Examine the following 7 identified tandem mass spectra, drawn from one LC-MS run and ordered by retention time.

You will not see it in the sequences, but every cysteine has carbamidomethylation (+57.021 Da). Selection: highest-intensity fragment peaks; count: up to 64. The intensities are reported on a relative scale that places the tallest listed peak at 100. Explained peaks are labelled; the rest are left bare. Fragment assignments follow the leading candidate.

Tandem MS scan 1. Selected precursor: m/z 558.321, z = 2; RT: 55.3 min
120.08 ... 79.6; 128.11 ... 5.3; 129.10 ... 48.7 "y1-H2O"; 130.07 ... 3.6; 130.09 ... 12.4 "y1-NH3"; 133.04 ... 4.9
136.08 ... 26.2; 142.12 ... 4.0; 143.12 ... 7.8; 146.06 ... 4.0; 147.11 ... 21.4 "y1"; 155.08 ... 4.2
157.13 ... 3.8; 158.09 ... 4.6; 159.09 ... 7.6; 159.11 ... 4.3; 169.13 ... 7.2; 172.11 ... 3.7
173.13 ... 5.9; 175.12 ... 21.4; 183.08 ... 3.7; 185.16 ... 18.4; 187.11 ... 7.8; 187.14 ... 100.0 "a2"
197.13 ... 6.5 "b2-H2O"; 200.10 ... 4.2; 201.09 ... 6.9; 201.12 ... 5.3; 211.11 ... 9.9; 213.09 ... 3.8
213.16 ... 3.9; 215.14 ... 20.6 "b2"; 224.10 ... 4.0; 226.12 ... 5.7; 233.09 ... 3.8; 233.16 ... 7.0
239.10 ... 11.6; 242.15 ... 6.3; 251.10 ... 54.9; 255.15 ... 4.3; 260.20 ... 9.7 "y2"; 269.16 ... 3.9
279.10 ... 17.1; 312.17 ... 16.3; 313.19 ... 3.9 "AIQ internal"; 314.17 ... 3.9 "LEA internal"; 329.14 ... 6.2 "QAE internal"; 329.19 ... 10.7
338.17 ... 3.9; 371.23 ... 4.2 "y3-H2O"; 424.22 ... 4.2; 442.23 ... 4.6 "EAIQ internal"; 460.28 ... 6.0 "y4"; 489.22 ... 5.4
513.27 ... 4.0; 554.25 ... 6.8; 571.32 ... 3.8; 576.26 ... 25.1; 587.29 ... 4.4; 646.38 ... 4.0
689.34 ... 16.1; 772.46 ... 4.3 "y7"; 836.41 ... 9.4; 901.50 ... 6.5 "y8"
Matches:
- TLEAIQAEIK | very high, 99%
Calculated mass: 1114.6234 Da | Source protein: YokE-like PH domain-containing protein (TDE_0806, Q73PJ3) | Organism: Treponema denticola | Measured neutral mass: 1114.627 Da
Likely also present: DYFLSCPGR, 2+, precursor 557.75. Ions: y1 175.12, b2 279.10, y3 329.19, y4 489.22, y5 576.26, y6 689.34, y7 836.41

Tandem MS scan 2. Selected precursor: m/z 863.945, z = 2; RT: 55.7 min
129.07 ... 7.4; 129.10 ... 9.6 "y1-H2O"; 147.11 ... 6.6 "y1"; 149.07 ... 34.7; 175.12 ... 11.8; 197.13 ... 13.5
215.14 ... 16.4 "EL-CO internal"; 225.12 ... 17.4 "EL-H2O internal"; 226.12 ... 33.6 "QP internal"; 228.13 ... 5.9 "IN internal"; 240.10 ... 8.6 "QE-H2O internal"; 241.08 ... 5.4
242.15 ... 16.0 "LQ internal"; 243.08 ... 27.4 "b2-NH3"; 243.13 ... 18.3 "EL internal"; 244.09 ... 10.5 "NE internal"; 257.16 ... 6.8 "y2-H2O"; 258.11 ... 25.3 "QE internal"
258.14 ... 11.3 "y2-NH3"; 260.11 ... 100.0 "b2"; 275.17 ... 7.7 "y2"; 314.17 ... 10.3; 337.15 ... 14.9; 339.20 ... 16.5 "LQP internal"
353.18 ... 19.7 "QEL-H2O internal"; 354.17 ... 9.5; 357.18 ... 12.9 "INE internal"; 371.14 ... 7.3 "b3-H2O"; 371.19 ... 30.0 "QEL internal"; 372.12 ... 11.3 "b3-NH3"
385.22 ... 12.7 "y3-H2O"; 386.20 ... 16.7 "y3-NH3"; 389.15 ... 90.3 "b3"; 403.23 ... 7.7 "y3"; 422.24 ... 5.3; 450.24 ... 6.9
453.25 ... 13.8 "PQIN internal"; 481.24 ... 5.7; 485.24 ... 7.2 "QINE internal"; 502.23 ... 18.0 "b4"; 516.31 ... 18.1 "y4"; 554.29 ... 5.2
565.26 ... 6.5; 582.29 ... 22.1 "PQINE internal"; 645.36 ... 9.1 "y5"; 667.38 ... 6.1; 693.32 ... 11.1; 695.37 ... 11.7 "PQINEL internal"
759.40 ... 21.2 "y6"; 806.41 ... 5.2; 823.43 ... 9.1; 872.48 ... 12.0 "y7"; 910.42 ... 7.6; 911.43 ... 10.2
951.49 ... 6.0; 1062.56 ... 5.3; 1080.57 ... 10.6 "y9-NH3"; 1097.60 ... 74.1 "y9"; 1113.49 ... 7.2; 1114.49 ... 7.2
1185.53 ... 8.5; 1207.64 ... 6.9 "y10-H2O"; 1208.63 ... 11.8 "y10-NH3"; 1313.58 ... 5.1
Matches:
- MQELQPQINELQQK | very high, 99%
Calculated mass: 1725.8720 Da | Source protein: Membrane protein insertase YidC (yidC, Q73JM1) | Organism: Treponema denticola | Measured neutral mass: 1725.875 Da

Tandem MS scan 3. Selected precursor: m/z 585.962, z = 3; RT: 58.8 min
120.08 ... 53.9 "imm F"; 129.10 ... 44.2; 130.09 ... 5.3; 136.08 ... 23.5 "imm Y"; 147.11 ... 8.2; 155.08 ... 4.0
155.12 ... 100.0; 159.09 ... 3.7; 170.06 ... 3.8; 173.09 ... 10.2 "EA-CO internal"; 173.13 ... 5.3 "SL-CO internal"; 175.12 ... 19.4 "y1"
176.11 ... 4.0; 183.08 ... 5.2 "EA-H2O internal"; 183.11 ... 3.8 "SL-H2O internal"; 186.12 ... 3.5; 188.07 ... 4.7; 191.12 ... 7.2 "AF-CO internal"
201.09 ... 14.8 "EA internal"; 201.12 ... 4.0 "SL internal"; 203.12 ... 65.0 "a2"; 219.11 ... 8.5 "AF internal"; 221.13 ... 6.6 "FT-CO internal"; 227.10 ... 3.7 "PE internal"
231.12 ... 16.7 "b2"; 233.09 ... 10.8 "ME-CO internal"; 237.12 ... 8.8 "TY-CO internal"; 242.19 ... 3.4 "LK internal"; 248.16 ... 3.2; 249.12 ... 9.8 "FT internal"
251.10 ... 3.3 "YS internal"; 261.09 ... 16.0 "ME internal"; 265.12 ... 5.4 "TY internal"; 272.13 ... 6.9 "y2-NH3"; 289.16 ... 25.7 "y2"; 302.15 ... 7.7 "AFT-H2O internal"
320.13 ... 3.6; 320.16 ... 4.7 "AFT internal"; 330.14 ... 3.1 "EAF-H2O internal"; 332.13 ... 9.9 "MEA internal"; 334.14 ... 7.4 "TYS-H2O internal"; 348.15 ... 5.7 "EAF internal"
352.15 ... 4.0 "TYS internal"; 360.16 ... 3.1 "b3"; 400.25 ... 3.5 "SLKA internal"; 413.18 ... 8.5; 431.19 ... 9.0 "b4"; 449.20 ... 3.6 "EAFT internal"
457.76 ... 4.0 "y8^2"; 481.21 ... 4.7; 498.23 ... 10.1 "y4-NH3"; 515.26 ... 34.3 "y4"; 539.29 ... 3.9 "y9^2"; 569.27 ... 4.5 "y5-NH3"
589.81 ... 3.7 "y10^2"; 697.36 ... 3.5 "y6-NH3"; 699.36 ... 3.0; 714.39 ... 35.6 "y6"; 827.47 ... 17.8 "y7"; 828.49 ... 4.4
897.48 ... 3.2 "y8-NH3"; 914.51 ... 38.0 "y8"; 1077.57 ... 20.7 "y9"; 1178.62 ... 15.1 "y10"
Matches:
- VMEAFTYSLKAPENR | very high, 99%
Calculated mass: 1754.8662 Da | Source protein: Protease complex-associated polypeptide (prcA, F7ITJ4) | Organism: Treponema denticola | Measured neutral mass: 1754.864 Da

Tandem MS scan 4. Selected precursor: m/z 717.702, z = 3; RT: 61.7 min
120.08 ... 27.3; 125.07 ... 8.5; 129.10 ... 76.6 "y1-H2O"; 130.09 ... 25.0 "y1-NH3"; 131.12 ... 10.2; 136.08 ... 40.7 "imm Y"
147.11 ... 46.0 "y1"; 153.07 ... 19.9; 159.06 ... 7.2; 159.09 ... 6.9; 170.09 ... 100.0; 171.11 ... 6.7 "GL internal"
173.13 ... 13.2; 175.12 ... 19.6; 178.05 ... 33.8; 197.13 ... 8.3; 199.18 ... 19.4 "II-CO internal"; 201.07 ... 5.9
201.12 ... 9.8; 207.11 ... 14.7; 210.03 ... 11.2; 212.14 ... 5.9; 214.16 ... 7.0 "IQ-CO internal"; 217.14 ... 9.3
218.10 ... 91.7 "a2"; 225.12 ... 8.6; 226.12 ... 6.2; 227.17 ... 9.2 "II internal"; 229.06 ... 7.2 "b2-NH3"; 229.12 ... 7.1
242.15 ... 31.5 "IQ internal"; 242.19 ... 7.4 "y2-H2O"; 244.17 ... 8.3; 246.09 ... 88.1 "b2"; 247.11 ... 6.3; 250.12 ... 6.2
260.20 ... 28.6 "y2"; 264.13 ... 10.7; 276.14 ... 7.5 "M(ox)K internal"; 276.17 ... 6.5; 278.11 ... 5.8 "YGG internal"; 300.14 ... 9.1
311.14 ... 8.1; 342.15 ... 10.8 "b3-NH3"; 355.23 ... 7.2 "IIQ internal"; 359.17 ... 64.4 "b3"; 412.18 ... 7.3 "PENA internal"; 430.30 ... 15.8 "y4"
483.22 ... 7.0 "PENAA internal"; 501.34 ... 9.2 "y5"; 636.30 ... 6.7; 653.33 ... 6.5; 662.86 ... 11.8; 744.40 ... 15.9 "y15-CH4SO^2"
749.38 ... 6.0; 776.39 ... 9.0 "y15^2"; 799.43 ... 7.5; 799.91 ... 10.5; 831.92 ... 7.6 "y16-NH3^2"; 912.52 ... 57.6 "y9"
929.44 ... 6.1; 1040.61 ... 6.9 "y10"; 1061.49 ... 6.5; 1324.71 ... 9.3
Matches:
- NMIIQYGGSM(ox)KPENAAGLLK | high, 90%
Calculated mass: 2150.0864 Da | Source protein: Triosephosphate isomerase (tpiA, Q73NB9) | Organism: Treponema denticola | Measured neutral mass: 2150.084 Da

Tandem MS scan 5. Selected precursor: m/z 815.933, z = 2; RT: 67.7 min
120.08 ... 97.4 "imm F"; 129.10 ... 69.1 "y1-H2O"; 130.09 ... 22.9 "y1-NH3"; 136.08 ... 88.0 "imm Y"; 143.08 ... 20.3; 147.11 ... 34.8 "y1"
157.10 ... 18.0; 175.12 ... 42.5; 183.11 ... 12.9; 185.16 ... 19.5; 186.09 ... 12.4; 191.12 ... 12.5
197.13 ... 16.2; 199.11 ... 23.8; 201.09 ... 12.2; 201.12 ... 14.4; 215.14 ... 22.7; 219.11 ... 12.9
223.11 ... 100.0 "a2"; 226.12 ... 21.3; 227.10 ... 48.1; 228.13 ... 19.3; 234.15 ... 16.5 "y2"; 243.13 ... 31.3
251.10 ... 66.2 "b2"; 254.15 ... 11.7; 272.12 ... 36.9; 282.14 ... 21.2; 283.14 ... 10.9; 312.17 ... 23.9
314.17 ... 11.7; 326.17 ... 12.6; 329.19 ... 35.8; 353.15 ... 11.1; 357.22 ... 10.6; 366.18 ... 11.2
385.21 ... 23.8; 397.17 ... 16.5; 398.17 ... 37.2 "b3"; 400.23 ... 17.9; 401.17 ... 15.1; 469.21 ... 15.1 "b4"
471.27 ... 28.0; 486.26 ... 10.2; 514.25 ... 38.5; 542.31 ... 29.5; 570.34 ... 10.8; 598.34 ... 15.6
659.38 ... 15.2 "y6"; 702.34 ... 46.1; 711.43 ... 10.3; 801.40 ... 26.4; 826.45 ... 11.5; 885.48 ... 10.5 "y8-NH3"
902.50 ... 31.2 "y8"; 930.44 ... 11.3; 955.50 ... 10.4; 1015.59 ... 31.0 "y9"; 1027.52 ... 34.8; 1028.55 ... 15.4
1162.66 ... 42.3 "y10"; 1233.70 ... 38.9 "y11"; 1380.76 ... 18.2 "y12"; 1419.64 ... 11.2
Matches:
- SYFAFISRPLTNSK | very high, 99%
Calculated mass: 1629.8515 Da | Source protein: DNA polymerase I (polA, Q73M72) | Organism: Treponema denticola | Measured neutral mass: 1629.851 Da
Likely also present: IVTFHIDEYGDEPEVCAAAPGR, 3+, precursor 816.05. Ions: y1 175.12, y3 329.19, y4 400.23, y5 471.27, y6 542.31, y7 702.34, y8 801.40, b7 826.45, y9 930.44, b8 955.50

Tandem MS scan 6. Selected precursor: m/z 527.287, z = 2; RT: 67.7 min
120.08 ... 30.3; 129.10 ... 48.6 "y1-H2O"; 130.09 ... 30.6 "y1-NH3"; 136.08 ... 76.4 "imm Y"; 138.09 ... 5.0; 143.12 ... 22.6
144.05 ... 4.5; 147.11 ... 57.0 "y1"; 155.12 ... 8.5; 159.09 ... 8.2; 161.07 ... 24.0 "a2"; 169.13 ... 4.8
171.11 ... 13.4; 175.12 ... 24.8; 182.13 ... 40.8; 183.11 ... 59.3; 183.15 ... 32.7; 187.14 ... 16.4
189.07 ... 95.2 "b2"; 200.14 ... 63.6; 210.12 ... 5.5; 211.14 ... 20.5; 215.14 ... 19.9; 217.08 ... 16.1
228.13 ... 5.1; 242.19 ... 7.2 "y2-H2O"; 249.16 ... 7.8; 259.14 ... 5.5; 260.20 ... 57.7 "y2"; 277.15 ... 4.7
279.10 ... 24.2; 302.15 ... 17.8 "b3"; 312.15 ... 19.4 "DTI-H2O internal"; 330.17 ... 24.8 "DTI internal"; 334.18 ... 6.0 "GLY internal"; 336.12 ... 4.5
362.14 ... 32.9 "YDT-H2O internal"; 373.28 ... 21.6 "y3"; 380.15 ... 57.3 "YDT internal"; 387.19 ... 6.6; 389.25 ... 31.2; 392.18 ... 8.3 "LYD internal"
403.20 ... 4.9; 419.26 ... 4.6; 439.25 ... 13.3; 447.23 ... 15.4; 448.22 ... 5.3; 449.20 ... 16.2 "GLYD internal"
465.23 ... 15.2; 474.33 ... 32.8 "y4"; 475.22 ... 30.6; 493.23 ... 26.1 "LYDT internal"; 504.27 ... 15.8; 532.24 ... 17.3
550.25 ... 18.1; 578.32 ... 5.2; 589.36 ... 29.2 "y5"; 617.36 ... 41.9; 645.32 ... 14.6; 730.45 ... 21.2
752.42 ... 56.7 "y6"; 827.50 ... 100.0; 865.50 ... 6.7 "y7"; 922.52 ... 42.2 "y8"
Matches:
- MGLYDTIIK | very high, 99%
Calculated mass: 1052.5576 Da | Source protein: Alcohol dehydrogenase, iron-containing (TDE_1915, Q73LF0) | Organism: Treponema denticola | Measured neutral mass: 1052.559 Da
Likely also present: QVPLLDITR, 2+, precursor 527.82. Ions: y1 175.12, b2 228.13, y3 389.25, y5 617.36, y6 730.45, y7 827.50

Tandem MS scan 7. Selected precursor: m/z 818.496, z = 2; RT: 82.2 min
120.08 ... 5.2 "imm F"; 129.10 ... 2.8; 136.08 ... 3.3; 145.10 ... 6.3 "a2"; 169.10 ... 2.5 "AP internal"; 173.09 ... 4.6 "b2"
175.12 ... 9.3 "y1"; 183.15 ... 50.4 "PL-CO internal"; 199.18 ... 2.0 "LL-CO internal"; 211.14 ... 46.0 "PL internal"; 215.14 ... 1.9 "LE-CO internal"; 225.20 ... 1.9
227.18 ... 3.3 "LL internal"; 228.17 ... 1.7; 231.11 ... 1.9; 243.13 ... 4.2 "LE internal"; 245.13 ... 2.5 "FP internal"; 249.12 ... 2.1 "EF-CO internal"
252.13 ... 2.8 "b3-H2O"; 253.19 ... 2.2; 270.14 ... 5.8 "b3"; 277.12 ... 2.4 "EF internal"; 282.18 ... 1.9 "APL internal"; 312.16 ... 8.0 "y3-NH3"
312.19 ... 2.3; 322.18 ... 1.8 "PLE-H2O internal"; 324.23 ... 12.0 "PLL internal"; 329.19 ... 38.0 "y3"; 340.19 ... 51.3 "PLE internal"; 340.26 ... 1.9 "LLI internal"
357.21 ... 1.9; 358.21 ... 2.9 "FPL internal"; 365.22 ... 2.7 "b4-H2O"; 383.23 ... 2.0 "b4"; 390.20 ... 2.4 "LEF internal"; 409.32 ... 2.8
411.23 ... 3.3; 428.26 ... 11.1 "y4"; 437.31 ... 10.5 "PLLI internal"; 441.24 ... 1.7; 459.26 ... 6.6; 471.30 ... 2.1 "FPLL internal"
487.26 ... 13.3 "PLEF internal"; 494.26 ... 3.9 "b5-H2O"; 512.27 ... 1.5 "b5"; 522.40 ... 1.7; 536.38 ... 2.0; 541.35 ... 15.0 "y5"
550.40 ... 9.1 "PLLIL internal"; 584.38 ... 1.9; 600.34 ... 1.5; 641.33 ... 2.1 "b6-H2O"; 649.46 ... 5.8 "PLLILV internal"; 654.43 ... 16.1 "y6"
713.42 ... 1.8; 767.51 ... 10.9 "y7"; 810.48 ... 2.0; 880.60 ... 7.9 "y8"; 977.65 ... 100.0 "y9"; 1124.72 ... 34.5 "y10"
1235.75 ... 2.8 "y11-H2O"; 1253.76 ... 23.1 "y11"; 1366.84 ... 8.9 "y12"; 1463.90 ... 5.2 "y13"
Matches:
- TAPLEFPLLILVPGR | very high, 99%
Calculated mass: 1634.9760 Da | Source protein: 5-formyltetrahydrofolate cyclo-ligase (TDE_0992, Q73P08) | Organism: Treponema denticola | Measured neutral mass: 1634.977 Da

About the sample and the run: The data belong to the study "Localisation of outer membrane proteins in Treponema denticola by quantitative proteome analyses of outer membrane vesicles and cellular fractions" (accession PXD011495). Sample organism: Treponema denticola ATCC 35405. Experimental condition: strain: ATCC 35405. Proteins were digested with trypsin. Instrument for these spectra: Q Exactive.